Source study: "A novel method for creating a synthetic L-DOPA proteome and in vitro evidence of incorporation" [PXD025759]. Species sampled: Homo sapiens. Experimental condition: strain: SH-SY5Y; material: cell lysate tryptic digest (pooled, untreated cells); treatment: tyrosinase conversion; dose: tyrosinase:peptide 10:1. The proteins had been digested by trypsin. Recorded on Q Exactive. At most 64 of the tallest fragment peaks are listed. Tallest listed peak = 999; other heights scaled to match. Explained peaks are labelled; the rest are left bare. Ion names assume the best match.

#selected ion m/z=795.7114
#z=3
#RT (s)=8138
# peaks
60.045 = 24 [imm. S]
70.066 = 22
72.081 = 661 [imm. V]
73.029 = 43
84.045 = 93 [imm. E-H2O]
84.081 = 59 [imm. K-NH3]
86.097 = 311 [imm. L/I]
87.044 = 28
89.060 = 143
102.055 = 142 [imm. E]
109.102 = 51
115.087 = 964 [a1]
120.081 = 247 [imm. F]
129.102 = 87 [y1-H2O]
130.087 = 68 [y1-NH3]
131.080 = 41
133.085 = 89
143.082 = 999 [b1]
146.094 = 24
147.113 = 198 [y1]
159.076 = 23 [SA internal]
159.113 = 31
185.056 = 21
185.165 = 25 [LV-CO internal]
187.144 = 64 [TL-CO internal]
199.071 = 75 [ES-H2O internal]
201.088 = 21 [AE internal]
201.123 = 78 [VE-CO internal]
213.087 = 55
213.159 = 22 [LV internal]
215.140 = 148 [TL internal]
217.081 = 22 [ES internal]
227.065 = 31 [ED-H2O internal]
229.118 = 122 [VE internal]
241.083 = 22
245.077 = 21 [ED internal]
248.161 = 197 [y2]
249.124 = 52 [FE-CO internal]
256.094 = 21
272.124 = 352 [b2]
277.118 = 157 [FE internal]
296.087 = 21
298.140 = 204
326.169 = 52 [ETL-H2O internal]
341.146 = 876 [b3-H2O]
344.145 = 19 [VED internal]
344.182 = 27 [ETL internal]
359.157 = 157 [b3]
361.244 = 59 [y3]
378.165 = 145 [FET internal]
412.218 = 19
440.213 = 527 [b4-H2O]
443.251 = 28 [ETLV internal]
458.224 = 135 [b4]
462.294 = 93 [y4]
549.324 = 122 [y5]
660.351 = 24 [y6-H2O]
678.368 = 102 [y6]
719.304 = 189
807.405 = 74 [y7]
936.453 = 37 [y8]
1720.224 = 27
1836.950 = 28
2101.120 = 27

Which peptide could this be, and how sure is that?
[Carbamyl]-VESVFETLVEDSAEEESTLTK, probability 90%

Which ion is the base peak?
That's b1 at m/z 143.082, in other words the first residue (V), charge 1+.

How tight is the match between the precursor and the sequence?
Error in ppm: +0.2 (calculated m/z 795.7112).

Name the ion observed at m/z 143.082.
At m/z 143.082: b1, corresponding to the first residue (V), charge 1+.

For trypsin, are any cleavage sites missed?
The peptide contains none.